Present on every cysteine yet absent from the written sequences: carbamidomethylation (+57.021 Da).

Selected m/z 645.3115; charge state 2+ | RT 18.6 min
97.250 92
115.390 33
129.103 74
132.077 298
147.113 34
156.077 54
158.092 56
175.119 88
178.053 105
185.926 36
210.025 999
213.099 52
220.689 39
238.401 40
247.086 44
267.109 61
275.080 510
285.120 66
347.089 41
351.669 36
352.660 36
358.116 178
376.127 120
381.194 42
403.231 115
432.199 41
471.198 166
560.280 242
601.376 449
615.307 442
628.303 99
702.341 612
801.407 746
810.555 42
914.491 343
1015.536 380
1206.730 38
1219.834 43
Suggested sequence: NCTIVSPDAGGAK, high
Modifications: only the fixed ones; Monoisotopic mass: 1288.6082 Da; Bonds covered: 7 of 12; Order not fixed by the main ion series: N1-C2, P7-D8, A9-A12
Fragment matches:
147.113 y1+
403.231 y5+
615.307 y7+
702.341 y8+
351.669 y8++
801.407 y9+
914.491 y10+
1015.536 y11+
275.080 b2+
376.127 b3+
129.103 y1-H2O+
358.116 b3-H2O+
471.198 b4-H2O+
247.086 a2+

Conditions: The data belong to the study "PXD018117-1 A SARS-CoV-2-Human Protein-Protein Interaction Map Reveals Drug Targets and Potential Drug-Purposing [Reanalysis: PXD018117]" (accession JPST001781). Digest: trypsin. The spectra were recorded on Q Exactive Plus.